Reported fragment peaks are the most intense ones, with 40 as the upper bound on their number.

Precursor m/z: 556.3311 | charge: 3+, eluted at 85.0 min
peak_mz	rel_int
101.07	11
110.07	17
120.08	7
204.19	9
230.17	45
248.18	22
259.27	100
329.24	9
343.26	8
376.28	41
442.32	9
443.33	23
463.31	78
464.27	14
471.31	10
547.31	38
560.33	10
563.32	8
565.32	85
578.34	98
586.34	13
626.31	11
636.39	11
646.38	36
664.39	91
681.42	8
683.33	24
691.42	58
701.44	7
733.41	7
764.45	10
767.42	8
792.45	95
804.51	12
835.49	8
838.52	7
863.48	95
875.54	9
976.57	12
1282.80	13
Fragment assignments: 578.34 (y3), 792.45 (b5), 863.48 (b6), 664.39 (b4), 565.32 (b3), 463.31 (y2), 691.42 (y4), 230.17 (tag ion), 376.28 (y1), 547.31 (b3-H2O), 646.38 (b4-H2O), 464.27 (b2), 804.51 (y5), 976.57 (b7), 101.07 (immonium Q), 636.39 (a4), 764.45 (a5), 560.33 (y3-H2O), 875.54 (y6), 835.49 (a6), 120.08 (immonium F)
Putative IDs:
1) [TMT6plex]-SFTVQALLDSK[TMT6plex] - 0.99
Chemical formula: C70[13C]8H129N15[15N]2O22
Mass error: +0.5 ppm
Intensity explained: 73%
Cleavages seen: 9 of 10
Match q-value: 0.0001
From protein: Riboflavin biosynthesis protein RibBA (ribBA, P17620)
Residues: 103-113
Taxon: Bacillus subtilis
Precursor neutral mass: 1665.971 Da
Stretches of unproven order: S1-F2

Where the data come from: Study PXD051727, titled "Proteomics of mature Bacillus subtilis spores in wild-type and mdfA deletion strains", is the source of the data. The sample under study is from Bacillus subtilis PY79. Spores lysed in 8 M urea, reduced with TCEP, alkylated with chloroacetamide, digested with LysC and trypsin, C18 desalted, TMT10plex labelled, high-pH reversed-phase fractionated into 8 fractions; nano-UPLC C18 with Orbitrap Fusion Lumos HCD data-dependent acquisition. The sample: strain: PY79; material: mature spores; extract: high pH reversed-phase peptide fraction; fraction: 6. Proteins were cut into peptides with trypsin.